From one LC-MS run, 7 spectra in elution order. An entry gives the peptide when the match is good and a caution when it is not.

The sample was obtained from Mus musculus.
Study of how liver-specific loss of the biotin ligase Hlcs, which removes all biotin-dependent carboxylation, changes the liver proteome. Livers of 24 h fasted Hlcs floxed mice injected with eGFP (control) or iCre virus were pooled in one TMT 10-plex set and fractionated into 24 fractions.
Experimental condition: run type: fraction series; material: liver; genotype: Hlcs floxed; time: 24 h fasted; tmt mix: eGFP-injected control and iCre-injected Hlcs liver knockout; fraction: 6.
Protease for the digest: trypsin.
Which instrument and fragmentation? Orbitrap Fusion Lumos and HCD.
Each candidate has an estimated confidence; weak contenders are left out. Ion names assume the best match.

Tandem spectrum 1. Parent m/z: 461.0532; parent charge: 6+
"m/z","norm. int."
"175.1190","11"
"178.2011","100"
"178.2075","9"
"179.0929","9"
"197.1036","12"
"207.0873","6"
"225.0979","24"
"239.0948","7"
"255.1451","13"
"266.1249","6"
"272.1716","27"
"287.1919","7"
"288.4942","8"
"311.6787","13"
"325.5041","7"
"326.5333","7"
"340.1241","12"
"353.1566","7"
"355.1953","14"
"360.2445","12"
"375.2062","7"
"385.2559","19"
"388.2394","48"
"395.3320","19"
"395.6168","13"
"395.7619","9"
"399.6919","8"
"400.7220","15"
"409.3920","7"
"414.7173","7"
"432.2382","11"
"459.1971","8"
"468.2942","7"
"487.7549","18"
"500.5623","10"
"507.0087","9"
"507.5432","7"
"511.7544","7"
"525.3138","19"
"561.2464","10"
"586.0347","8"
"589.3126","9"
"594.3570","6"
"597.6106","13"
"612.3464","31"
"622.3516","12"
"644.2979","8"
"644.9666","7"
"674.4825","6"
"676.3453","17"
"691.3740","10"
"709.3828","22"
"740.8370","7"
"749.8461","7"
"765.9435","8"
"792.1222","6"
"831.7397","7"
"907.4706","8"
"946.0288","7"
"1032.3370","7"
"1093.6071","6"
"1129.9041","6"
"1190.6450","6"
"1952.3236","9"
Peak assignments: 175.1190 [y1 +R], 272.1716 [y2 +P], 385.2559 [y3 +L], 589.3126 [y5 +GM(+15.99)], 676.3453 [y6 +S], 287.1919 [b1 +(+229.16)-G], 388.2394 [b2 +T], 622.3516 [b4 +PH], 311.6787 [b4++], 709.3828 [b5 +S], 355.1953 [b5++], 487.7549 [b7++ +HQ], 325.5041 [b7+++], 597.6106 [b14+++], 255.1451 [y2-NH3], 468.2942 [y4-CH4SO], 525.3138 [y5-CH4SO], 612.3464 [y6-CH4SO], 907.4706 [y9-CH4SO], 691.3740 [b5-H2O], 414.7173 [b6-H2O++], 360.2445 [a2], 594.3570 [a4], 340.1241 [internal HSD], 353.1566 [internal SHQ]
Rank 1: (+229.16)-GTPHSHQPQHSDHDASHSGM(+15.99)LPR
How sure: 0.99
Share of listed intensity explained: 46%
From protein: Glutaminase liver isoform, mitochondrial (Gls2, Q571F8)
Species: Mus musculus
Measured neutral mass: 2760.276 Da
Residues whose order the peaks leave open: P3-H4, H6-Q7, P8-D14, A15-H17, G19-M20

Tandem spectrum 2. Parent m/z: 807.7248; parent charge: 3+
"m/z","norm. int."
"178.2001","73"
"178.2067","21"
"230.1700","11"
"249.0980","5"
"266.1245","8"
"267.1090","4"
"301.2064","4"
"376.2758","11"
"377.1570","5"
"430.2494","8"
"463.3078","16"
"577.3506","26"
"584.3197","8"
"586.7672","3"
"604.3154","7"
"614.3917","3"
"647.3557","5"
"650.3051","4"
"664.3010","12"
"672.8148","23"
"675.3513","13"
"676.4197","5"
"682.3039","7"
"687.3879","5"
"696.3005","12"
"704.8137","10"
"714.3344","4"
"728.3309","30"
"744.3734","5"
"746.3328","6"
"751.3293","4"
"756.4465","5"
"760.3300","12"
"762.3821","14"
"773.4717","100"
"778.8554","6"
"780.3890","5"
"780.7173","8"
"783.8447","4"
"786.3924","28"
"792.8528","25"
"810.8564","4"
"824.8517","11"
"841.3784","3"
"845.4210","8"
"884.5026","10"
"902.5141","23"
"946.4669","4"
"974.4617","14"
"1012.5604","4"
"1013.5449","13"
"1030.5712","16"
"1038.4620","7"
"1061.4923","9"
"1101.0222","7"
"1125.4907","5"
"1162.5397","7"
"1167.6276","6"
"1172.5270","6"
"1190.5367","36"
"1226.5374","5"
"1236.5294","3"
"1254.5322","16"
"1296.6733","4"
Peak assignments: 376.2758 [y1 +K(+229.16)], 463.3078 [y2 +S], 577.3506 [y3 +N], 676.4197 [y4 +V], 773.4717 [y5 +P], 902.5141 [y6 +E], 1030.5712 [y7 +Q], 1167.6276 [y8 +H], 584.3197 [y8++], 1296.6733 [y9 +E], 301.2064 [b1 +(+229.16)-A], 430.2494 [b2 +E], 604.3154 [b4 +SS], 675.3513 [b5 +A], 762.3821 [b6 +S], 1038.4620 [b8 +M(+15.99)E], 1125.4907 [b9 +S], 1254.5322 [b10 +E], 696.3005 [b11++ +H], 760.3300 [b12++ +Q], 824.8517 [b13++ +E], 756.4465 [y5-NH3], 884.5026 [y6-H2O], 1012.5604 [y7-H2O], 1013.5449 [y7-NH3], 744.3734 [b6-H2O], 845.4210 [b7-CH4SO], 974.4617 [b8-CH4SO], 1061.4923 [b9-CH4SO], 1190.5367 [b10-CH4SO], 1236.5294 [b10-H2O], 751.3293 [b12-H2O++], 647.3557 [a5], 1226.5374 [a10], 786.3924 [parent-CH4SO+++], 249.0980 [internal EH-H2O], 266.1245 [internal HQ], 267.1090 [internal EH], 230.1700 [cleaved tag]
Rank 1: (+229.16)-AESSASM(+15.99)ESEHQEPVNSK(+229.16)
How sure: 0.99
Share of listed intensity explained: 64%
From protein: Vacuolar protein sorting 13D (Vps13d, B1ART2)
Species: Mus musculus
Measured neutral mass: 2420.153 Da
Residues whose order the peaks leave open: M7-E8

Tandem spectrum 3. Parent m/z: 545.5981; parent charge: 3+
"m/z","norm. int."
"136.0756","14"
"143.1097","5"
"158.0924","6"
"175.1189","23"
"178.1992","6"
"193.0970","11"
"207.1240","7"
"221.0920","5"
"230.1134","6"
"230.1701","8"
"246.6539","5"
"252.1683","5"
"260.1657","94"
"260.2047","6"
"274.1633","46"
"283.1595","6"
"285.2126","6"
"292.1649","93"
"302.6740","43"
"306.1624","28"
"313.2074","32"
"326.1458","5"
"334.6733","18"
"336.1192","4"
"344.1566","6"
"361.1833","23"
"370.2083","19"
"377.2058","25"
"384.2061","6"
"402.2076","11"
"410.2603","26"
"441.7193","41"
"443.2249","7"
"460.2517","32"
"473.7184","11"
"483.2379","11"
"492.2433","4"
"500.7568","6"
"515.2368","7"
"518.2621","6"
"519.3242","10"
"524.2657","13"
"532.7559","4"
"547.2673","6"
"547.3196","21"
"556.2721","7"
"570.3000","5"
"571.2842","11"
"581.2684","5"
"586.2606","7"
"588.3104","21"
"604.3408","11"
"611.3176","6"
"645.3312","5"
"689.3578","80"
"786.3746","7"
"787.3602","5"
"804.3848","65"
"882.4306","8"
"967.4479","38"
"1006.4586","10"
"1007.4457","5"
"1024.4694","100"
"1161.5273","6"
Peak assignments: 175.1189 [y1 +R], 361.1833 [y3 +GE], 460.2517 [y4 +V], 588.3104 [y5 +Q], 689.3578 [y6 +T], 804.3848 [y7 +D], 967.4479 [y8 +Y], 1024.4694 [y9 +G], 1161.5273 [y10 +H], 581.2684 [y10++], 377.2058 [b1 +(+229.16)-M(+15.99)], 611.3176 [b3 +PH], 306.1624 [b3++], 334.6733 [b4++ +G], 473.7184 [b6++ +YD], 158.0924 [y1-NH3], 344.1566 [y3-NH3], 443.2249 [y4-NH3], 570.3000 [y5-H2O], 571.2842 [y5-NH3], 786.3746 [y7-H2O], 787.3602 [y7-NH3], 1006.4586 [y9-H2O], 1007.4457 [y9-NH3], 410.2603 [b2-CH4SO], 547.3196 [b3-CH4SO], 604.3408 [b4-CH4SO], 882.4306 [b6-CH4SO], 515.2368 [b7-H2O++], 524.2657 [parent-CH4SO+++], 193.0970 [internal GY-CO], 221.0920 [internal GY], 230.1134 [internal TQ], 336.1192 [internal GYD], 136.0756 [imm(Y)], 230.1701 [cleaved tag]
Rank 1: (+229.16)-M(+15.99)PHGYDTQVGER
How sure: 0.99
Share of listed intensity explained: 57%
From protein: Iron-sulfur clusters transporter ABCB7, mitochondrial (Abcb7, Q61102)
Species: Mus musculus
Measured neutral mass: 1633.772 Da
Residues whose order the peaks leave open: G10-E11

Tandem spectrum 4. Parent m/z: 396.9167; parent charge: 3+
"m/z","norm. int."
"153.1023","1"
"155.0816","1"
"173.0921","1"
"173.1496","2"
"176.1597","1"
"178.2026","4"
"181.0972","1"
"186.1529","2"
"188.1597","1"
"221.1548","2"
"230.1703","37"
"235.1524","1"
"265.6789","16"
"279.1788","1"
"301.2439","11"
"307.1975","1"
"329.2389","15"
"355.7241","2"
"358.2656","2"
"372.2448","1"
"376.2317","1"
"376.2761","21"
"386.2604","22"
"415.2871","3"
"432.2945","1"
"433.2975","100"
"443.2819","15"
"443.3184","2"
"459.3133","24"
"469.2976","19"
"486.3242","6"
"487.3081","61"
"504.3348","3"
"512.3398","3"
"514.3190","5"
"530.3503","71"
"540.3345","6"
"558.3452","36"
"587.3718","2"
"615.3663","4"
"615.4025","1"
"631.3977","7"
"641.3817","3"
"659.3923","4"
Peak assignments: 376.2761 [y1 +K(+229.16)], 433.2975 [y2 +G], 530.3503 [y3 +P], 265.6789 [y3++], 631.3977 [y4 +T], 329.2389 [b1 +(+229.16)-V], 386.2604 [b2 +G], 487.3081 [b3 +T], 558.3452 [b4 +A], 659.3923 [b5 +T], 415.2871 [y2-H2O], 512.3398 [y3-H2O], 307.1975 [y4-H2O++], 469.2976 [b3-H2O], 540.3345 [b4-H2O], 641.3817 [b5-H2O], 301.2439 [a1], 358.2656 [a2], 459.3133 [a3], 155.0816 [internal PG], 173.0921 [internal TA], 230.1703 [cleaved tag]
Rank 1: (+229.16)-VGTATPGK(+229.16)
How sure: 0.99
Share of listed intensity explained: 88%
Measured neutral mass: 1187.728 Da
Residues whose order the peaks leave open: none

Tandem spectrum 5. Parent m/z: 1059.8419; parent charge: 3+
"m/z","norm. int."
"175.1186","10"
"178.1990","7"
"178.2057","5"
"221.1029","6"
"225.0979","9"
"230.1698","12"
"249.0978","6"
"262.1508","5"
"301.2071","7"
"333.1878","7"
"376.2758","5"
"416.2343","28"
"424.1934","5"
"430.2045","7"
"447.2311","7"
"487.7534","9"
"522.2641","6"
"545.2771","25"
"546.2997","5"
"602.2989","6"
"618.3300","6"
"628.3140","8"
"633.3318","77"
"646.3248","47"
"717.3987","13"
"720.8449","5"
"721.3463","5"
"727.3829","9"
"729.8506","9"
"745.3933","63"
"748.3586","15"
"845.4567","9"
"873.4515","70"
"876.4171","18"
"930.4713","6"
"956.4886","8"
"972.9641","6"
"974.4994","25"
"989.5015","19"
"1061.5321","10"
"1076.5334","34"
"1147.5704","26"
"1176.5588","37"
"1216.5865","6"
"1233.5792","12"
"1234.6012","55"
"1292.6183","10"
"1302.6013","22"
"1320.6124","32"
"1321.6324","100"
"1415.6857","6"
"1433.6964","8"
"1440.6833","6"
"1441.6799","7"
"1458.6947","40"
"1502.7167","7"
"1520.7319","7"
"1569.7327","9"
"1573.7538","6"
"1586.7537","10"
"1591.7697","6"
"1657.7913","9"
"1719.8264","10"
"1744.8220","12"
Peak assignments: 175.1186 [y1 +R], 262.1508 [y2 +S], 333.1878 [y3 +A], 447.2311 [y4 +N], 546.2997 [y5 +V], 633.3318 [y6 +S], 748.3586 [y7 +D], 876.4171 [y8 +Q], 989.5015 [y9 +L], 1076.5334 [y10 +S], 1147.5704 [y11 +A], 1234.6012 [y12 +S], 1321.6324 [y13 +S], 1458.6947 [y14 +H], 729.8506 [y14++], 1586.7537 [y15 +Q], 1657.7913 [y16 +A], 1744.8220 [y17 +S], 972.9641 [y19++ +SI], 301.2071 [b1 +(+229.16)-A], 416.2343 [b2 +D], 545.2771 [b3 +E], 646.3248 [b4 +T], 745.3933 [b5 +V], 873.4515 [b6 +Q], 974.4994 [b7 +T], 1061.5321 [b8 +S], 1176.5588 [b9 +D], 1233.5792 [b10 +G], 1320.6124 [b11 +S], 1433.6964 [b12 +I], 1520.7319 [b13 +S], 1591.7697 [b14 +A], 1719.8264 [b15 +Q], 430.2045 [y4-NH3], 1216.5865 [y12-H2O], 1440.6833 [y14-H2O], 1441.6799 [y14-NH3], 720.8449 [y14-H2O++], 1569.7327 [y15-NH3], 628.3140 [b4-H2O], 727.3829 [b5-H2O], 956.4886 [b7-H2O], 1302.6013 [b11-H2O], 1415.6857 [b12-H2O], 1502.7167 [b13-H2O], 1573.7538 [b14-H2O], 618.3300 [a4], 717.3987 [a5], 845.4567 [a6], 1292.6183 [a11], 225.0979 [internal HS], 424.1934 [internal SAQH], 230.1698 [cleaved tag], 721.3463 [y14-H2O++ 13C]
Rank 1: (+229.16)-ADETVQTSDGSISAQHSSASLQDSVNASR
How sure: 0.99
Share of listed intensity explained: 95%
From protein: Cordon-bleu protein-like 1 (Cobll1, Q3UMF0)
Species: Mus musculus
Measured neutral mass: 3176.504 Da
Residues whose order the peaks leave open: none

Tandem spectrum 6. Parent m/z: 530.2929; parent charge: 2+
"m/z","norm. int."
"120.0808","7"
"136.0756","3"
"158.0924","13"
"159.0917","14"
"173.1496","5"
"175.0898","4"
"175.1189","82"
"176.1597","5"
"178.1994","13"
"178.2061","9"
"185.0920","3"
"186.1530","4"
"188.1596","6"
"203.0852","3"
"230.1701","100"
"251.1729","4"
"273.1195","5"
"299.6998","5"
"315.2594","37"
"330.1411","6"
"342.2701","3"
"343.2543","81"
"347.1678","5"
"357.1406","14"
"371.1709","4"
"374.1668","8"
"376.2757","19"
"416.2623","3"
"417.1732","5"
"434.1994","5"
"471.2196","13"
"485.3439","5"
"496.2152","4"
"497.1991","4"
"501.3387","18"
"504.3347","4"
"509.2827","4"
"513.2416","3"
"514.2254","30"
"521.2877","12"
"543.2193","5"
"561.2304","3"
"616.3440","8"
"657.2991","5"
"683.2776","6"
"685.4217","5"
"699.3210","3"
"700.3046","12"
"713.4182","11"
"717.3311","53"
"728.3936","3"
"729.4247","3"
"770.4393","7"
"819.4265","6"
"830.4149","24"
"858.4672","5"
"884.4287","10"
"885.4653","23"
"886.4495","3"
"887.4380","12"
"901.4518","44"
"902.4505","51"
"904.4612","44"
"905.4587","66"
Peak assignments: 175.1189 [y1 +R], 347.1678 [y3 +GD], 434.1994 [y4 +S], 717.3311 [y6 +WP], 343.2543 [b1 +(+229.16)-L], 713.4182 [b4 +WPS], 770.4393 [b5 +G], 885.4653 [b6 +D], 158.0924 [y1-NH3], 273.1195 [y2-NH3], 330.1411 [y3-NH3], 417.1732 [y4-NH3], 513.2416 [y5-H2O], 514.2254 [y5-NH3], 699.3210 [y6-H2O], 700.3046 [y6-NH3], 315.2594 [a1], 501.3387 [a2], 685.4217 [a4], 521.2877 [parent-H2O++], 185.0920 [internal PS], 357.1406 [internal PSGD], 371.1709 [internal WPS], 159.0917 [imm(W)], 230.1701 [cleaved tag]
Rank 1: (+229.16)-LWPSGDR
How sure: 0.99
Share of listed intensity explained: 56%
From protein: Bifunctional phosphoribosylaminoimidazole carboxylase/phosphoribosylaminoimidazole succinocarboxamide synthetase (Paics, Q9DCL9)
Species: Mus musculus
Measured neutral mass: 1058.571 Da
Residues whose order the peaks leave open: W2-P3

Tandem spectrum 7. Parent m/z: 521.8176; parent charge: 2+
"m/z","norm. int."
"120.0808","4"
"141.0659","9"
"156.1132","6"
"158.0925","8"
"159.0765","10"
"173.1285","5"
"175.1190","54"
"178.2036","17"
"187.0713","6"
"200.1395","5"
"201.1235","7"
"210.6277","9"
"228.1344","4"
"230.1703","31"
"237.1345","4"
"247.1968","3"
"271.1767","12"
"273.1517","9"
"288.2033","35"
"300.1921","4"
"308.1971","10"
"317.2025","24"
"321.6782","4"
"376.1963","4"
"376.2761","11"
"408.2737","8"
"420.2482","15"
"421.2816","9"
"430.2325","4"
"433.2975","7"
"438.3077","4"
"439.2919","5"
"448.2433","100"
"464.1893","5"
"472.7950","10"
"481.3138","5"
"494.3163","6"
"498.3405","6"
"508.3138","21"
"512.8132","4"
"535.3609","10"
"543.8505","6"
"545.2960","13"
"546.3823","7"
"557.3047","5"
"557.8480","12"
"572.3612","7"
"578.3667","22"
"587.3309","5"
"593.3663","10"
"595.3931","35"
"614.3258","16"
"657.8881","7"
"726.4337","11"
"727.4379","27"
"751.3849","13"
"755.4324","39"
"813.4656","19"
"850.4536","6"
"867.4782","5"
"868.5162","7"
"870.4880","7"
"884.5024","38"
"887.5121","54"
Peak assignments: 175.1190 [y1 +R], 288.2033 [y2 +L], 498.3405 [y4 +PL], 595.3931 [y5 +P], 448.2433 [b2 +(+229.16)-MS], 545.2960 [b3 +P], 755.4324 [b5 +PL], 868.5162 [b6 +L], 158.0925 [y1-NH3], 271.1767 [y2-NH3], 481.3138 [y4-NH3], 578.3667 [y5-NH3], 430.2325 [b2-H2O], 420.2482 [a2], 727.4379 [a5], 512.8132 [parent-H2O++], 308.1971 [internal PPL], 421.2816 [internal PPLL], 230.1703 [cleaved tag]
Rank 1: (+229.16)-MSPPLLR
How sure: 0.25
Lower-ranked matches: (+229.16)-SMPLPLR (prob. 0.20); (+229.16)-MSPLPLR (prob. 0.10); none of these (prob. 0.45)
Two adjacent residues could be the other way round.
Measured neutral mass: 1041.621 Da